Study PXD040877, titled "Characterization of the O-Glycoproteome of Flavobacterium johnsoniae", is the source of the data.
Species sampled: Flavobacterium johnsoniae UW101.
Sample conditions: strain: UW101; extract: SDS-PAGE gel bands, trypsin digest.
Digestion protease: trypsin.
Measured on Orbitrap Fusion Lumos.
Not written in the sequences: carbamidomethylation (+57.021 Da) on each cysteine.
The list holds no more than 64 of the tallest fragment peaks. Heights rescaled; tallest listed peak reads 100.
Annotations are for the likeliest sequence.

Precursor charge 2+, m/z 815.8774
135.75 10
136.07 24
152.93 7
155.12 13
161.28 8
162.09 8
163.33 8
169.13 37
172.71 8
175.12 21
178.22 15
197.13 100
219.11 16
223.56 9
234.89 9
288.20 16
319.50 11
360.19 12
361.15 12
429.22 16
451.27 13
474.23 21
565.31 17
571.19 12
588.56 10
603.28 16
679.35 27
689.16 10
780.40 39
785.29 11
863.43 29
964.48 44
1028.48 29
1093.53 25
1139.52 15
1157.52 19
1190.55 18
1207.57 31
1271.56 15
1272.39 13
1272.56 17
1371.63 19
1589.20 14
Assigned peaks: y1+ +R = 175.12 | y2+ +L = 288.20 | y3+ +Y = 451.27 | y4+ +N = 565.31 | y5+ +N = 679.35 | y6+ +T = 780.40 | y8+ +TM(ox) = 1028.48 | y9+ +E = 1157.52 | y10+ +N = 1271.56 | b2+ +(+26)-LG = 197.13 | b3+ +Y = 360.19 | b4+ +N = 474.23 | b5+ +E = 603.28 | y7-CH4SO+ = 863.43 | y8-CH4SO+ = 964.48 | y9-CH4SO+ = 1093.53 | y9-H2O+ = 1139.52 | y10-CH4SO+ = 1207.57 | a2+ = 169.13 | imm. Y = 136.07 | y10+ isotope = 1272.56
Putative peptide: (+26)-LGYNETM(ox)TNNYLR (0.90)
Modified residues: an acetaldehyde adduct on the N-terminus and oxidation on M7 | Calculated mass: 1629.7457 Da | Backbone bonds with an ion: 10 of 12 | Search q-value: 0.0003 | From protein: GldJ (gldJ, A5FJM9) | Organism: Flavobacterium johnsoniae | Order not fixed by the main ion series: L1-G2, T6-M7